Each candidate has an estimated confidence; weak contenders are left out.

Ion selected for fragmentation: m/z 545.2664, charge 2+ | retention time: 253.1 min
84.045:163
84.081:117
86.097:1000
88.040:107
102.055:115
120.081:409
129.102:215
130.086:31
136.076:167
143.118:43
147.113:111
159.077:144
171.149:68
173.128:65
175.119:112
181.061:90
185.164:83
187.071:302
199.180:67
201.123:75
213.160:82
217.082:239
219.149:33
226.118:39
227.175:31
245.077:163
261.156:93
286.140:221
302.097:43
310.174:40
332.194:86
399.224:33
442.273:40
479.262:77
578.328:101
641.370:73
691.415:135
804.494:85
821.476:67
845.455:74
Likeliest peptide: DEGFLAFYK
Confidence: very high
Close rivals: none found
Modified residues: none; Error: +0.4 ppm; Matched intensity: 59%; From protein: Solute carrier family 25 member 43 (TRIADDRAFT_36034, B3RW99); Location: 159-167; Neutral mass: 1088.518 Da
Fragment annotation: {"147.11": "y1", "310.17": "y2", "641.37": "y5", "845.46": "y7", "245.08": "b2", "302.10": "b3", "129.10": "y1-H2O", "130.09": "y1-NH3", "88.04": "a1", "217.08": "a2", "84.05": "imm E-H2O", "84.08": "imm K-NH3", "86.10": "imm L/I", "102.06": "imm E", "120.08": "imm F", "136.08": "imm Y"}
Probably mixed in: DAVLLVFANK, charge 2, m/z 545.32; its peaks: b2 187.07, y2 261.16, b3 286.14, y3 332.19, b4 399.22, y4 479.26, y5 578.33, y6 691.42, y7 804.49

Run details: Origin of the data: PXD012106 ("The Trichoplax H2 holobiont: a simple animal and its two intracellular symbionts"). Species: Trichoplax sp. H2. FASP digestion of pooled Trichoplax (10 or 30 animals), 0.8-3 ug peptide, nanoLC 75 cm C18 column with 460 min gradient, Q Exactive Plus. The sample: material: whole animals. Digestion: trypsin. The fragmentation method was HCD.